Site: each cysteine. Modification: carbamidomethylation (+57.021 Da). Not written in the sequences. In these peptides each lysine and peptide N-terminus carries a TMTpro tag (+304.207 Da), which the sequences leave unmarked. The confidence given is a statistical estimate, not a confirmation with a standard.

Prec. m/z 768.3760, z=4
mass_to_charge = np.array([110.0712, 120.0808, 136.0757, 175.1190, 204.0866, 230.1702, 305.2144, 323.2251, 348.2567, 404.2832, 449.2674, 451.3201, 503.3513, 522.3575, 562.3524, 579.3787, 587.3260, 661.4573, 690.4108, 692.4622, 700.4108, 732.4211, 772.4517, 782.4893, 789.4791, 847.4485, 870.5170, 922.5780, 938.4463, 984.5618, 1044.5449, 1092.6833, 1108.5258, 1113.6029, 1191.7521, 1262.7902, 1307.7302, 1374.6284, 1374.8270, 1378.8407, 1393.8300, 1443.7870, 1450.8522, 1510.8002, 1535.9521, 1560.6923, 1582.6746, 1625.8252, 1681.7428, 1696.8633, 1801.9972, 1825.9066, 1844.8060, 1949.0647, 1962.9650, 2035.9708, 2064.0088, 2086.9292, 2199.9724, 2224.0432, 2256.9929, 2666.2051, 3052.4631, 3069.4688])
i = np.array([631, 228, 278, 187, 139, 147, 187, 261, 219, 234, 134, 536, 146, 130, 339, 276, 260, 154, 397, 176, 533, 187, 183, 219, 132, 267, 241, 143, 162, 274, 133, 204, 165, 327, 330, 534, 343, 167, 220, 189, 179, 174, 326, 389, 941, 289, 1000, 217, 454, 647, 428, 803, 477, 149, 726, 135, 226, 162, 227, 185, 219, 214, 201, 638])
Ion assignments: 175.1190 -> y1 +R, 587.3260 -> y5, 700.4108 -> y6 +I, 870.5170 -> y8 +GI, 984.5618 -> y9 +N, 1113.6029 -> y10 +E, 1625.8252 -> y14, 1696.8633 -> y15 +A, 1825.9066 -> y16 +E, 1962.9650 -> y17 +H, 2064.0088 -> y18 +T, 2224.0432 -> y19 +C, 404.2832 -> b1 +V, 503.3513 -> b2 +V, 732.4211 -> b4 +ND, 847.4485 -> b5 +D, 1108.5258 -> b7 +CT, 1374.6284 -> b9 +HE, 1582.6746 -> b11 +AD(+21.98), 1681.7428 -> b12 +V, 1844.8060 -> b13 +Y, 2086.9292 -> b15 +IE, 110.0712 -> H immonium, 136.0757 -> Y immonium, 305.2144 -> tag ion
First choice: VVNDDCTHEADVYIENGIIQQVGR, carrying a sodium ion in place of a proton (+21.982 Da) at an undetermined site, probability 90%
Source protein: Dihydropyrimidinase-related protein 5 (Dpysl5, Q9JHU0)
Position in protein: 17-40

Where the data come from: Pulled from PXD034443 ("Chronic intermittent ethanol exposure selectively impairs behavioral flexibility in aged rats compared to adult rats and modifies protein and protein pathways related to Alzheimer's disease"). The sample is from Rattus norvegicus. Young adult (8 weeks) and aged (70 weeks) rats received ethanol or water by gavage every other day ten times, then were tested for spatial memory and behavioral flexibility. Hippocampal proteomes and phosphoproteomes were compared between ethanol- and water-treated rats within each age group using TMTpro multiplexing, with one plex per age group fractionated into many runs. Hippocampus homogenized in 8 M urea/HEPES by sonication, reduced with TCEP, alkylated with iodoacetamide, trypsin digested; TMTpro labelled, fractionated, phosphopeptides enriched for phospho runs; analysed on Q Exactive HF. Sample conditions: material: hippocampus; time: aged (70 weeks old at start); tmt mix: ethanol gavage and water gavage rats; fraction: 13. Proteolysis: trypsin. The data come from Q Exactive HF.